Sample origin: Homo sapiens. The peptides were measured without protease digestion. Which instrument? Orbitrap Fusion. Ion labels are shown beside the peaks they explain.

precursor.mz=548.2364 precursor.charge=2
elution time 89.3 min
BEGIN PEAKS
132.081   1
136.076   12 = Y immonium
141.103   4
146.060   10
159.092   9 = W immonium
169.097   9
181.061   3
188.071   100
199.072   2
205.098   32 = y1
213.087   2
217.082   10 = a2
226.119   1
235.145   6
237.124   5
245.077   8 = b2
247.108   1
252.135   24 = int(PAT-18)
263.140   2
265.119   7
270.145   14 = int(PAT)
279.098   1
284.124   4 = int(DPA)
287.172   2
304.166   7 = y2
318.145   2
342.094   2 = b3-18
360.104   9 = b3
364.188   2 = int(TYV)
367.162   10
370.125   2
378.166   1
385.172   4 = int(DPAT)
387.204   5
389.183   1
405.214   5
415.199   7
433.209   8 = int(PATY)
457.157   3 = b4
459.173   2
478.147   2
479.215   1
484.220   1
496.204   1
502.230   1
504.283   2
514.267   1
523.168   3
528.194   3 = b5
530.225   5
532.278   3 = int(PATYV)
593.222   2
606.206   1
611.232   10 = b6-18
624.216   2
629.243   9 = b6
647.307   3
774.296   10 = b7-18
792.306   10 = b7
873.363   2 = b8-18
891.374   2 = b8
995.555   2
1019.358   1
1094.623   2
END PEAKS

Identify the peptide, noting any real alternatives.
DEDPATYVW (99%)

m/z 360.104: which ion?
The ion at m/z 360.104 is b3, corresponding to the first 3 residues (DED), charge 1+.

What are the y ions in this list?
y1 and y2.

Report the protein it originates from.
Hyaluronan synthase 1 (HAS1, Q92839), residues 154 to 162.